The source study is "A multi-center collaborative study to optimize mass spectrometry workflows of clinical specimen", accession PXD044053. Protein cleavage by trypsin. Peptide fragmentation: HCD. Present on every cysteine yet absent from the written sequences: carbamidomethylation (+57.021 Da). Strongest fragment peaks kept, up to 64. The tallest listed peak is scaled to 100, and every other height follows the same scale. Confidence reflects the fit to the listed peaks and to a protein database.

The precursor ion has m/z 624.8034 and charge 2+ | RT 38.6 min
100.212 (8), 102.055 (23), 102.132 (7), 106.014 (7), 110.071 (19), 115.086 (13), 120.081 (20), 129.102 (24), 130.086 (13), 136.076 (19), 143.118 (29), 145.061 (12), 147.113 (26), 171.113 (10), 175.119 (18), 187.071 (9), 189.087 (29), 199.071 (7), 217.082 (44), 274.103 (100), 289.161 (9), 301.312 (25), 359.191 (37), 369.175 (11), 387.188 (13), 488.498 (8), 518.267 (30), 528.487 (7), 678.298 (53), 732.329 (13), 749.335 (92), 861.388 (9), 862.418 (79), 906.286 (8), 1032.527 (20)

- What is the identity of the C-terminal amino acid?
  R, arginine.

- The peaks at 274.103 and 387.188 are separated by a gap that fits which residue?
  They sit 113.085 apart, and that matches leucine or isoleucine (L/I) (residue mass 113.084).

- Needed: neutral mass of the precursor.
  By the relation M = (m/z − 1.00728) × 2, M is 1247.592 Da.

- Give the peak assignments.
  y1 at 175.12; y5 at 518.27; y6 at 678.30; y7 at 749.34; y8 at 862.42; y10 at 1032.53; b2 at 217.08; b3 at 274.10; b4 at 387.19; b2-18 at 199.07; b4-18 at 369.18; a2 at 189.09; a4 at 359.19; GL-28 internal at 143.12; GL internal at 171.11; EG internal at 187.07; Imm-E at 102.06

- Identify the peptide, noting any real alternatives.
  SEGLLACGTNAR (confidence 0.99)